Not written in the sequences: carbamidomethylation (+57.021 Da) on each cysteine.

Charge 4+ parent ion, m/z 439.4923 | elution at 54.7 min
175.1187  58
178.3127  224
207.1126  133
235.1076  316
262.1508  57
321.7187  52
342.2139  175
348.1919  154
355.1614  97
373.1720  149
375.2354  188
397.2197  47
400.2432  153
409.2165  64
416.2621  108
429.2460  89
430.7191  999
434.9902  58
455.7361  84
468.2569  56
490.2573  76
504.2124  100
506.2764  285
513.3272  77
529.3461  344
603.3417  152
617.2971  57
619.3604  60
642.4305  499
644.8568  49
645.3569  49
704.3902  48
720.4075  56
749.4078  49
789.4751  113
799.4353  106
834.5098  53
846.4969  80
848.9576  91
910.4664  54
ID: ELHAHAPHFQVSLLR (90%)
Monoisotopic mass: 1753.9376 Da
Share of listed intensity explained: 11%
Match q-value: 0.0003
Observed mass: 1753.940 Da
Ion assignments: 799.44 c14^2; 455.74 c8^2; 846.50 z7; 175.12 y1; 434.99 p-H2O^4; 468.26 c4; 910.47 c8; 645.36 z11^2 isotope; 644.86 z11^2; 397.22 c3

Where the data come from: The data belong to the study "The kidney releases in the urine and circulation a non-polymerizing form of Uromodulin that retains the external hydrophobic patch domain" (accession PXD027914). In terms of species, the sample is from Homo sapiens. Experimental condition: method: Orbitrap Fusion Lumos, trypsin digest, EThcD. Digestion enzyme: trypsin. Precursor fragmentation: EThcD.